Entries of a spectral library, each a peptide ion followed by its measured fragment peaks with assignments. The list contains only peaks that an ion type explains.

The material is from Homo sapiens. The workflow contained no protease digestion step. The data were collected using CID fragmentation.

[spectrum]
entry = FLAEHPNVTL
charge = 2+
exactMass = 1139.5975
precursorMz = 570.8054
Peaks
mz 505.260 abund 100 (b9²⁺)
mz 880.451 abund 92 (y8)
mz 908.462 abund 91 (b8)
mz 496.254 abund 43 (b9-H2O²⁺)
mz 233.149 abund 29 (y2)
mz 1009.509 abund 25 (b9)
mz 233.164 abund 22 (a2)
mz 261.159 abund 21 (b2)
mz 598.300 abund 18 (b5)
mz 543.311 abund 18 (y5)
mz 862.444 abund 10 (y8-H2O)
mz 991.499 abund 8 (b9-H2O)
mz 235.119 abund 7 (int. HP)
mz 680.372 abund 4 (y6)
mz 992.485 abund 4 (b9-NH3)
mz 215.138 abund 3 (y2-H2O)
ID confidence: 99%

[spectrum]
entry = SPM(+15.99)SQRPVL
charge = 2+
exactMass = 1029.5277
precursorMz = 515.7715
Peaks
mz 450.223 abund 100 (b8²⁺)
mz 483.771 abund 55 (prec-CH4SO²⁺)
mz 699.415 abund 51 (y6)
mz 703.318 abund 49 (b6)
mz 472.254 abund 34 (y8²⁺)
mz 328.223 abund 24 (y3)
mz 484.323 abund 23 (y4)
mz 414.724 abund 21 (y7-H2O²⁺)
mz 423.729 abund 21 (y7²⁺)
mz 846.445 abund 16 (y7)
mz 612.382 abund 15 (y5)
mz 441.714 abund 13 (b8-NH3²⁺)
mz 441.217 abund 9 (b8-H2O²⁺)
mz 547.218 abund 9 (b5)
mz 391.730 abund 5 (y7-CH4SO²⁺)
mz 185.092 abund 5 (b2)
mz 529.207 abund 4 (b5-H2O)
ID confidence: 99%

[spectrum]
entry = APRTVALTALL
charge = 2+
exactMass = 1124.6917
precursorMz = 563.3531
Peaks
mz 497.805 abund 100 (b10²⁺)
mz 441.263 abund 40 (b9²⁺)
mz 881.519 abund 32 (b9)
mz 488.800 abund 26 (b10-H2O²⁺)
mz 432.258 abund 19 (b9-H2O²⁺)
mz 709.435 abund 12 (b7)
mz 810.482 abund 7 (b8)
mz 245.186 abund 7 (y2)
mz 417.270 abund 5 (y4)
mz 525.313 abund 3 (b5)
mz 405.744 abund 3 (b8²⁺)
mz 994.601 abund 3 (b10)
mz 596.351 abund 2 (b6)
mz 518.830 abund 2 (y10-H2O²⁺)
mz 470.297 abund 2 (y9-H2O²⁺)
mz 286.176 abund 1 (int. ALT)
mz 316.222 abund 1 (y3)
mz 396.739 abund 1 (b8-H2O²⁺)
mz 530.355 abund 1 (y5)
ID confidence: 99%

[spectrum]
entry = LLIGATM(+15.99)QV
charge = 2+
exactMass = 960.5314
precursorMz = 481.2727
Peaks
mz 494.227 abund 100 (y4)
mz 355.233 abund 45 (int. LIGA)
mz 844.462 abund 30 (b8)
mz 622.286 abund 28 (y6)
mz 343.197 abund 20 (int. IGAT)
mz 227.175 abund 16 (b2)
mz 340.259 abund 15 (b3)
mz 716.402 abund 12 (b7)
mz 569.366 abund 11 (b6)
mz 393.181 abund 11 (y3)
mz 735.369 abund 10 (y7)
mz 246.144 abund 9 (y2)
mz 199.180 abund 8 (a2)
mz 377.149 abund 3 (int. TM(+15.99)Q)
mz 229.118 abund 3 (y2-NH3)
mz 397.280 abund 3 (b4)
mz 541.371 abund 2 (a6)
mz 228.134 abund 2 (y2-H2O)
ID confidence: 99%

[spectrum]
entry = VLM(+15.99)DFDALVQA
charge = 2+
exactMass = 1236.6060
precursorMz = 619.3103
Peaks
mz 1020.507 abund 100 (b9)
mz 921.439 abund 45 (b8)
mz 737.318 abund 22 (b6)
mz 218.113 abund 21 (y2)
mz 808.355 abund 17 (b7)
mz 501.304 abund 17 (y5)
mz 317.181 abund 13 (y3)
mz 200.103 abund 12 (y2-H2O)
mz 430.265 abund 8 (y4)
mz 201.087 abund 7 (y2-NH3)
mz 228.134 abund 6 (int. VQ)
mz 412.255 abund 5 (y4-H2O)
mz 399.226 abund 4 (int. DALV)
mz 1002.492 abund 2 (b9-H2O)
mz 475.222 abund 2 (b4)
mz 903.425 abund 2 (b8-H2O)
mz 878.422 abund 2 (y8)
mz 300.154 abund 2 (y3-NH3)
ID confidence: 99%